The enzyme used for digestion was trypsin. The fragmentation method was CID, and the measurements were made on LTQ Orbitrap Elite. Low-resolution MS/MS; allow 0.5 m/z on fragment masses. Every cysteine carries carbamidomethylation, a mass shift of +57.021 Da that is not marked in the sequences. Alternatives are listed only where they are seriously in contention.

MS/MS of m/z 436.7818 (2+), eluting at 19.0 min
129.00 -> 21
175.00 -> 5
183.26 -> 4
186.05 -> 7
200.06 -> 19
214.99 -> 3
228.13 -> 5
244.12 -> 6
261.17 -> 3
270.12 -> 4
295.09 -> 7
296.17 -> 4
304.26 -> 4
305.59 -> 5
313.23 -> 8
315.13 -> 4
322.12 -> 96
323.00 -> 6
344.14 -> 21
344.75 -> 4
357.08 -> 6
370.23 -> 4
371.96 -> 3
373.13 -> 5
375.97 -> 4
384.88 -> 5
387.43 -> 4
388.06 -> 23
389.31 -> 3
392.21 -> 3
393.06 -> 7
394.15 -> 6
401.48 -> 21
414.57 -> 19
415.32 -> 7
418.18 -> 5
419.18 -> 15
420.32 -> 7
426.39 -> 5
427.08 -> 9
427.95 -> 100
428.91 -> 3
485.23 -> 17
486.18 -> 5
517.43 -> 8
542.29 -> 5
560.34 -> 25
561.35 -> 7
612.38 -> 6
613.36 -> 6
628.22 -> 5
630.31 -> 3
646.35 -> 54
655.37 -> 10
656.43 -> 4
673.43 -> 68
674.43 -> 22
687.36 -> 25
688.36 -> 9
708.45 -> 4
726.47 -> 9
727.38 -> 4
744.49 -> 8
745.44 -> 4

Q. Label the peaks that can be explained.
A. [(200.06, "b2"), (313.23, "b3"), (370.23, "b4"), (401.48, "y7 2+"), (427.95, "prec-H2O 2+"), (485.23, "b5"), (486.18, "b5 isotope"), (542.29, "y5-H2O"), (560.34, "y5"), (561.35, "y5 isotope"), (655.37, "y6-H2O"), (673.43, "y6"), (674.43, "y6 isotope"), (708.45, "b7-H2O"), (726.47, "b7"), (727.38, "b7 isotope")]

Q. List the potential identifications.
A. {"AKLGDKLK": "99%"}

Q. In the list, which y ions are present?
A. y5, y6 and y7.